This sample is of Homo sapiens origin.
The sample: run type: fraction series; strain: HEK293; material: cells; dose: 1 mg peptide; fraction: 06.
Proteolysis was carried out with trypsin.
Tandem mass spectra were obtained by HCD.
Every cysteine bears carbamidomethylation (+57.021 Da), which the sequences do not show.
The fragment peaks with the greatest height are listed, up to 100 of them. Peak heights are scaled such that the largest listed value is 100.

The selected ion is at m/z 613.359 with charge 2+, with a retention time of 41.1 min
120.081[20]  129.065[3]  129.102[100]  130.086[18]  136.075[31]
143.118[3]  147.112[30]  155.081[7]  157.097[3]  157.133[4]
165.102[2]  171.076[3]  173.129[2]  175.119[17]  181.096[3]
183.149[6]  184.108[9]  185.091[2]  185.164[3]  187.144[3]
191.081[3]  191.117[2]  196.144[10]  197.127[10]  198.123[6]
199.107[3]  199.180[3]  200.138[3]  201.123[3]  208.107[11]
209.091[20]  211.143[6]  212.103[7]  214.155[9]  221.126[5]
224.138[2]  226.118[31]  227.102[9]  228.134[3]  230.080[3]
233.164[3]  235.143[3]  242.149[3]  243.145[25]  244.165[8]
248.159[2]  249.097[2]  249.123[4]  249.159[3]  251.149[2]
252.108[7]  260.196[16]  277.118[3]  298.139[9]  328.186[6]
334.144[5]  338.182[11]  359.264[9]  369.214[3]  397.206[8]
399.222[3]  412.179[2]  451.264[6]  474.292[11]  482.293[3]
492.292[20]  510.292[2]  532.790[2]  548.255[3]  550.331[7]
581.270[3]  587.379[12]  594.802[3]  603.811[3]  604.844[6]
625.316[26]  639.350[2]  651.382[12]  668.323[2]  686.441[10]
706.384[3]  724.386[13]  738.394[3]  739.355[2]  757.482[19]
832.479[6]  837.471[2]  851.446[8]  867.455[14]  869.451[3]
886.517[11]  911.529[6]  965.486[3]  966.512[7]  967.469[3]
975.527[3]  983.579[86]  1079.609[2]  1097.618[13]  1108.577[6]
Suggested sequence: KNPQ(deam)AVLDVLK, firm
Chemical formula: C55H96N14O17
Explained intensity: 55%
Observed mass: 1224.703 Da
Order not fixed by the main ion series: none
Ions assigned: 129.10 is y1-18, 983.58 is y9, 226.12 is b2-17, 147.11 is y1, 625.32 is internal PQ(deam)AVLD, 243.15 is b2, 492.29 is y9^2, 757.48 is y7, 130.09 is y1-17, 260.20 is y2, 867.46 is b8, 1097.62 is y10, 587.38 is y5, 474.29 is y4, 886.52 is y8, 686.44 is y6, 298.14 is internal PQ(deam)A, 359.26 is y3, 397.21 is internal PQ(deam)AV, 966.51 is b9, 328.19 is internal VLD, 604.84 is prec-17^2, 399.22 is internal AVLD, 412.18 is internal NPQ(deam)A, 1079.61 is b10, 639.35 is b6, 510.29 is internal PQ(deam)AVL